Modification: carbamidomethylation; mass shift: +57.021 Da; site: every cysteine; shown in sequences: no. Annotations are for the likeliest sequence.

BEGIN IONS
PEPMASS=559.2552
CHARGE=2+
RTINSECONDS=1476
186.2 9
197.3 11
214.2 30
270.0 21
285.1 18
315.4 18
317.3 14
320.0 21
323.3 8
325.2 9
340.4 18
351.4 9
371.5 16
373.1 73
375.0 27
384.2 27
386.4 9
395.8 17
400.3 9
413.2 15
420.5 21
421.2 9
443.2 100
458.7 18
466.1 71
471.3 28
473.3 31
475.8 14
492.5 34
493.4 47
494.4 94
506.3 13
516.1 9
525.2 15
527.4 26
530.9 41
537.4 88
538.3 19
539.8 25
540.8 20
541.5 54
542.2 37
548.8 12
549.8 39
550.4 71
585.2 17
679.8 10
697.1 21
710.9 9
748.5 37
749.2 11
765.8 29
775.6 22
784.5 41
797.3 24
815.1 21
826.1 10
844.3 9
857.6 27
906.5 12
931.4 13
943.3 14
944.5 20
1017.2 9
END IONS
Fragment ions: y_7²⁺ (466.1), y_8²⁺ (530.9), b_6 or y_5 (697.1), y_6 (784.5), b_7 (844.3), y_7 (931.4), b_8 (943.3)
Likeliest peptide: GEFSM(+15.99)EFVR (99%)
Modifications: oxidation on M5 | Molecular formula: C49H72N12O16S | Error: +4.3 ppm | Explained intensity: 13% | Bonds covered: 5 of 8 | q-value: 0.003 | Precursor neutral mass: 1116.496 Da

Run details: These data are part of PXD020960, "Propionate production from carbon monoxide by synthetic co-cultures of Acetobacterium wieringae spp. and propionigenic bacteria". Organisms in this study: Acetobacterium wieringae and Anaerotignum neopropionicum DSM 3847. The sample: strain: Acetobacterium wieringae strain JM + Anaerotignum neopropionicum DSM 3847; material: cell pellet; treatment: carbon monoxide with 20 mM acetate; medium: basal medium with 1 mM formate, 0.1 g/L yeast extract, 20 mM acetate, CO/N2/CO2 (50:30:20) headspace; time: day 4; extract: SDS lysate, in-gel trypsin digest; fraction: gel slice 1. Digestion protease: trypsin. Peptides were fragmented with CID and the spectra were recorded on LTQ Orbitrap. Fragment masses are of low resolution, good to about 0.5 m/z.